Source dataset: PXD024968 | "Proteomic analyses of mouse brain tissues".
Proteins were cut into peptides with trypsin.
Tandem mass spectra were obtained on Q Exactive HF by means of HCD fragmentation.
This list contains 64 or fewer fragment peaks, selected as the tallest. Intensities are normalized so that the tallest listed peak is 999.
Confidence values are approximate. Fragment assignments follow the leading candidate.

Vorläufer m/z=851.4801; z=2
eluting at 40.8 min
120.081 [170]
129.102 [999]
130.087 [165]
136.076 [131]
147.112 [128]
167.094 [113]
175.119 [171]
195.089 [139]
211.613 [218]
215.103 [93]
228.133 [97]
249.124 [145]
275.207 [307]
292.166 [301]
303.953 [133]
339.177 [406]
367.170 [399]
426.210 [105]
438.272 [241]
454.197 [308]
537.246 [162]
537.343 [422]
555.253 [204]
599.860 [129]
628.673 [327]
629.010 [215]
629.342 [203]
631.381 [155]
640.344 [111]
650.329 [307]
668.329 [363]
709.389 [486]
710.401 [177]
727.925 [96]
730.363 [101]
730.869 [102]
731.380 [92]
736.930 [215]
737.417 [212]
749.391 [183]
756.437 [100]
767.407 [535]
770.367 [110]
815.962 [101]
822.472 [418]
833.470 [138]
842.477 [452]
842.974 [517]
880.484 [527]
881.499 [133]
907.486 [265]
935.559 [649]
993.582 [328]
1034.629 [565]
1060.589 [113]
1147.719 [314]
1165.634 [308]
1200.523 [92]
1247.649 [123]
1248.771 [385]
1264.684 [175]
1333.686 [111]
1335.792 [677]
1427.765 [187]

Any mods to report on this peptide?
No, none to report.

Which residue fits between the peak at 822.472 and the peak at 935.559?
Spacing 113.087 -> leucine or isoleucine (L/I), residue mass 113.084.

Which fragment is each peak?
147.11 = y1, 275.21 = y2, 438.27 = y3, 537.34 = y4, 709.39 = y6, 822.47 = y7, 935.56 = y8, 1034.63 = y9, 1147.72 = y10, 1248.77 = y11, 1335.79 = y12, 736.93 = y13^2, 815.96 = y15^2, 367.17 = b4, 454.20 = b5, 555.25 = b6, 668.33 = b7, 767.41 = b8, 880.48 = b9, 993.58 = b10, 1165.63 = b12, 1264.68 = b13, 1427.77 = b14, 129.10 = y1-H2O, 130.09 = y1-NH3, 727.93 = y13-H2O^2, 756.44 = y14-H2O^2, 537.25 = b6-H2O, 650.33 = b7-H2O, 749.39 = b8-H2O, 339.18 = a4, 426.21 = a5, 640.34 = a7, 842.48 = prec-H2O^2, 842.97 = prec-NH3^2, 167.09 = int GH-CO, 195.09 = int GH, 215.10 = int DV, 292.17 = int YK, 136.08 = Y immonium

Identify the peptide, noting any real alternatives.
ATGHSTLVLIGDVYKK
Chance of being right: 99%

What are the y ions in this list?
y1, y2, y3, y4, y6, y7, y8, y9, y10, y11, y12, y13 and y15.